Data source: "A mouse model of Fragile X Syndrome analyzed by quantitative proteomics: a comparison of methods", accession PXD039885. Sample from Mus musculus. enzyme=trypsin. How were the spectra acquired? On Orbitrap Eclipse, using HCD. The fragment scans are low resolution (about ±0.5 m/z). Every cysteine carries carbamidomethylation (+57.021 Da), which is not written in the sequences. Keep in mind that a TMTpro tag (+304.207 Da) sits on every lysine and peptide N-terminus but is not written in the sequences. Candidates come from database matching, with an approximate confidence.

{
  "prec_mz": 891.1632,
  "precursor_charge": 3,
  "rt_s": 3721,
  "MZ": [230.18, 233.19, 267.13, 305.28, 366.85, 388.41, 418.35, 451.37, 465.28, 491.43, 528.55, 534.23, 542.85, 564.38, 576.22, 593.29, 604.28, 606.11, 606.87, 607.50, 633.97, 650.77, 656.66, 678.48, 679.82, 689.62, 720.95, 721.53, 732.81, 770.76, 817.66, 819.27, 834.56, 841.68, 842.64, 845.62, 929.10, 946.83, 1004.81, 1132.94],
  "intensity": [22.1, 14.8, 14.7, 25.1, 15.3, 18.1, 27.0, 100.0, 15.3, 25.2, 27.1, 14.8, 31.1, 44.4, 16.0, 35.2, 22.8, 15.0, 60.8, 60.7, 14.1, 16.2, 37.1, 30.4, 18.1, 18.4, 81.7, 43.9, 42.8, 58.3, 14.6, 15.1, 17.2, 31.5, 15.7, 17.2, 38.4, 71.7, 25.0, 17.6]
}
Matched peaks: 366.85 b3 2+, 451.37 y1, 491.43 b1, 564.38 y2, 576.22 y11 3+, 606.87 b7 2+, 656.66 b8 2+, 678.48 y3, 720.95 b9 2+, 732.81 b3, 770.76 b10 2+, 817.66 a4, 834.56 b11 2+, 841.68 y4, 842.64 y4 isotope, 845.62 b4, 946.83 b5, 1004.81 y5, 1132.94 y6
Best match: WLQLTHEVEVQYYNIK
ID confidence: 0.99
Mods: only the fixed ones
Monoisotopic mass: 2670.4667 Da
Error: +0.4 ppm
Share of listed intensity explained: 59%
Backbone bonds with an ion: 13 of 15
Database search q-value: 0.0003
Order not shown by the fragments: L2-Q3, H6-E7